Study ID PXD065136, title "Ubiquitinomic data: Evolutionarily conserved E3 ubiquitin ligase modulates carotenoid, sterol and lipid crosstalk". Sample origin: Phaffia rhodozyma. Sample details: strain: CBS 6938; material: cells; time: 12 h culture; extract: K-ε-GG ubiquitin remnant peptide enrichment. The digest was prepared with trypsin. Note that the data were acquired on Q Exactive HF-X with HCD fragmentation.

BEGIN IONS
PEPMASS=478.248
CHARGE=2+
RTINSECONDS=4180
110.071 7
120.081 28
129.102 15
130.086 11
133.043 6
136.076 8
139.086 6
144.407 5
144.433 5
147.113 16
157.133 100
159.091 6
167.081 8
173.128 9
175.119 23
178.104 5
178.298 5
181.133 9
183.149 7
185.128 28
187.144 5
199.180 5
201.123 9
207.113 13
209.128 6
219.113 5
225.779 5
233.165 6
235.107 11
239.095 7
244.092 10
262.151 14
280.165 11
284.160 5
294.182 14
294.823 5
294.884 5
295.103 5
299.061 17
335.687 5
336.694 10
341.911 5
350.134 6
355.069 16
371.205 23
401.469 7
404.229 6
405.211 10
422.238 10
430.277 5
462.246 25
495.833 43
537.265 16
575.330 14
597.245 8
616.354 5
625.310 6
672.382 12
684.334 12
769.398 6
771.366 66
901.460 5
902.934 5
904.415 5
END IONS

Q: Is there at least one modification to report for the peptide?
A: Negative.

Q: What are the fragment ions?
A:
immonium F	120.081
y1-H2O	129.102
y1-NH3	130.086
y1	147.113
a2	157.133
b2	185.128
y2	294.182
internal SFD	350.134
y3-H2O	404.229
y3-NH3	405.211
y3	422.238
y4	537.265
y5	684.334
y6	771.366

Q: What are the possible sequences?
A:
* ALSFDQFK (very strong)

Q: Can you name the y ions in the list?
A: y1, y2, y3, y4, y5 and y6.